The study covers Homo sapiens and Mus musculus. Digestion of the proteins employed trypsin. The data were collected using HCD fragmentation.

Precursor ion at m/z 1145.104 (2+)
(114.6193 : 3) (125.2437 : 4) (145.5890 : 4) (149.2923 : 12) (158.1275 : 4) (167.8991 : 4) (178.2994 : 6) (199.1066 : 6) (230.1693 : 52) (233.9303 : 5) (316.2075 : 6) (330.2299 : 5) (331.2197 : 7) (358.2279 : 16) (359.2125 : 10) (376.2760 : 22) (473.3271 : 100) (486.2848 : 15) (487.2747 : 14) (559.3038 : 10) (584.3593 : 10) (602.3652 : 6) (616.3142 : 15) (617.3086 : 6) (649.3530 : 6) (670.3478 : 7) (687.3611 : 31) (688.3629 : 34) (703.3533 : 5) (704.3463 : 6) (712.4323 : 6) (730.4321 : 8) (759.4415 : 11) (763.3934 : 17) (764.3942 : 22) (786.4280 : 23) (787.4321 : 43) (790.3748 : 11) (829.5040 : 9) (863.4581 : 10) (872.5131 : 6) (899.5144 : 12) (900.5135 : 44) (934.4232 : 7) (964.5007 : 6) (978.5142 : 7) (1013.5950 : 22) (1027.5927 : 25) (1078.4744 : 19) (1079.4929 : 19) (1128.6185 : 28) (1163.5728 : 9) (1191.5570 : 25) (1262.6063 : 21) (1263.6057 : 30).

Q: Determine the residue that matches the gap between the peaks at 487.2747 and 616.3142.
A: For a gap of 129.0395, the match is glutamate (E), with residue mass 129.0426.

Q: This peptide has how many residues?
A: Residue count: 18.

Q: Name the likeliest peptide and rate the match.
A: (+229.16)-EQESSSGGSLAPTVQEPK(+229.16) (very strong)

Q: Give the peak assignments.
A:
y(2): 473.3271
cleaved tag: 230.1693
b(11) iso1: 1263.6057
y(7): 1027.5927
b(10): 1191.5570
y(1): 376.2760
b(11): 1262.6063
b(9): 1078.4744
b(3): 616.3142
b(2): 487.2747
b(5): 790.3748
b(1): 359.2125
y(3)-H2O: 584.3593
y(5): 829.5040
a(10): 1163.5728
y(4): 730.4321
b(7): 934.4232
a(1): 331.2197
y(4)-H2O: 712.4323
y(3): 602.3652
b(4): 703.3533

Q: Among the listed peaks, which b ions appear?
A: b1, b2, b3, b4, b5, b7, b9, b10 and b11.

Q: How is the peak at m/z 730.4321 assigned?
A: Identity of m/z 730.4321: y(4) - the last 4 residues (QEPK), charge 1+.

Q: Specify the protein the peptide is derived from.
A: Protein disulfide-isomerase TMX3 (Tmx3, Q8BXZ1, Mus musculus), residues 431 to 448.